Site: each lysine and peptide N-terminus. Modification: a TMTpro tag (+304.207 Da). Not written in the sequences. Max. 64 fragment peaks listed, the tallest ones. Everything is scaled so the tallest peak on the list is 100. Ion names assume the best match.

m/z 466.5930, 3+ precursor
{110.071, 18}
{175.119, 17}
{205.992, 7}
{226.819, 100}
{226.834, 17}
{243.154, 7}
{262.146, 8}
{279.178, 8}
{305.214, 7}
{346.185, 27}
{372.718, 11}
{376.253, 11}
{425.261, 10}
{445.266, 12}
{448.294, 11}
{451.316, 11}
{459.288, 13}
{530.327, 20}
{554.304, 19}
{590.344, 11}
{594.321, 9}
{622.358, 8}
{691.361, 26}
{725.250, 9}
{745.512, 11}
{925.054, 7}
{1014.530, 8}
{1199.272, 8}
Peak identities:
- y1, 175.119
- y3, 425.261
- y4, 554.304
- y5, 691.361
- y5^2, 346.185
- b1, 376.253
- b3, 594.321
- b2-64, 459.288
- b3-64, 530.327
- imm. H, 110.071
- intact tag, 305.214
Ranking:
  AM[Oxidation]AIHEHIR	almost certain
Molecular formula: C54[13C]7H101N17[15N]2O16S
Theoretical neutral mass: 1396.7570 Da
Mass error: +0.1 ppm
Intensity explained: 41%
Cleavages seen: 6 of 8
Order taken from the database: M2-A3, H7-I8

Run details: Protease: trypsin. Instrument | Orbitrap Fusion Lumos.